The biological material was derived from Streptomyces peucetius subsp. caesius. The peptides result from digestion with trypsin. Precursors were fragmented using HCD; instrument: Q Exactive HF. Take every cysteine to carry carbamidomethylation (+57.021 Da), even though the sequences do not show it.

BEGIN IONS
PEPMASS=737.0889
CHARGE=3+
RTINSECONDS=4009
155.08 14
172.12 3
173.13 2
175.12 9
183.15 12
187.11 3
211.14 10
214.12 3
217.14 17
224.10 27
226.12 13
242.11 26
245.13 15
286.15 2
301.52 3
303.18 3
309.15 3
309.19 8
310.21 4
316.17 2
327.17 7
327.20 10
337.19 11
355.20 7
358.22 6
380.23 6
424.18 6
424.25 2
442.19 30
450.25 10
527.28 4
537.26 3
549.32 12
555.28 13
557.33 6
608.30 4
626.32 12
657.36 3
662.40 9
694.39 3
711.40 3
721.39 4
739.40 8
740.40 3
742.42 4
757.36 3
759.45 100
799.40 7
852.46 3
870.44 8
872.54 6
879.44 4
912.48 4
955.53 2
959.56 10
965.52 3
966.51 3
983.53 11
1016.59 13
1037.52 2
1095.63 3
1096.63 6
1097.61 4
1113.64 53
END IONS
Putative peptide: MLLPQTDIALPGSLPLVFQR
Confidence in the match: secure
Competing matches: none
Modifications: none; Formula: C102H169N25O27S; Error: +4.9 ppm; Intensity explained: 79%; Bond coverage: 15 of 19; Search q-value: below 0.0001; Neutral mass: 2208.245 Da; Order taken from the database: M1-L2, P4-D7
Peak annotations: 175.12: y1 | 303.18: y2 | 450.25: y3 | 549.32: y4 | 662.40: y5 | 759.45: y6 | 380.23: y6(2+) | 872.54: y7 | 959.56: y8 | 1016.59: y9 | 1113.64: y10 | 557.33: y10(2+) | 245.13: b2 | 358.22: b3 | 799.40: b7 | 912.48: b8 | 983.53: b9 | 286.15: y2-17 | 742.42: y6-17 | 1095.63: y10-18 | 965.52: b9-18 | 217.14: a2 | 955.53: a9 | 155.08: int(PG) | 183.15: int(LP-28) | 211.14: int(LP) | 224.10: int(PGS-18) | 226.12: int(PQ) | 242.11: int(PGS) | 309.15: int(PQT-18) | 327.17: int(PQT) | 355.20: int(LPGS) | 442.19: int(PQTD) | 555.28: int(PQTDI) | 626.32: int(PQTDIA)